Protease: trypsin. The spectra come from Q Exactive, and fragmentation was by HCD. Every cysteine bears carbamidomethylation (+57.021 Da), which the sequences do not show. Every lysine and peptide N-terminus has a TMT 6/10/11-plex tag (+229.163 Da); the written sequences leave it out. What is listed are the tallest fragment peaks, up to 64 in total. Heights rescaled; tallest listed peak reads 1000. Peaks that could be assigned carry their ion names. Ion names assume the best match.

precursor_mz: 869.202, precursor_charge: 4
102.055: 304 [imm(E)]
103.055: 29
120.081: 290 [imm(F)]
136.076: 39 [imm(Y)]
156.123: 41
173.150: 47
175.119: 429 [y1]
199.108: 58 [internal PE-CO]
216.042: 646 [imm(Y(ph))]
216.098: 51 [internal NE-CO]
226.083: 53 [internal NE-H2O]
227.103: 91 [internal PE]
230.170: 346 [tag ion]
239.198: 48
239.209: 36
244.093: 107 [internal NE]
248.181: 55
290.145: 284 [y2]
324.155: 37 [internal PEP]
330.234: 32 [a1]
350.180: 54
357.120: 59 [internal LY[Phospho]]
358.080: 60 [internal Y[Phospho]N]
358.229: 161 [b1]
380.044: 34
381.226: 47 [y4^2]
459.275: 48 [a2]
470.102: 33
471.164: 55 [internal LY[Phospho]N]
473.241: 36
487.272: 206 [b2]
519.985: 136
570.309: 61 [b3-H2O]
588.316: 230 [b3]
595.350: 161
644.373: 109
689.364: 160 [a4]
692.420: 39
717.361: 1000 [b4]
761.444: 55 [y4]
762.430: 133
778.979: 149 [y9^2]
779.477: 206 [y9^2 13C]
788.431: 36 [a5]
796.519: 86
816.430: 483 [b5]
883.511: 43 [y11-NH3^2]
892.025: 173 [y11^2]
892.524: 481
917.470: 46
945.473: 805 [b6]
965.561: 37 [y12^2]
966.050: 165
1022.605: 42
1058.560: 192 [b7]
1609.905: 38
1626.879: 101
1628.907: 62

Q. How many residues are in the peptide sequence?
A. The peptide has 22 residues.

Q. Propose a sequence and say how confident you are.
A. QETEVELY[Phospho]NEFPEPIKLDKNDR (firm, 99%)

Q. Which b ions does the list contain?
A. b1, b2, b3, b4, b5, b6 and b7.

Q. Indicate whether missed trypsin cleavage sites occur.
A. Count: 2. Location: after K16 and K19.

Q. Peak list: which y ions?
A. y1, y2, y4, y9, y11 and y12.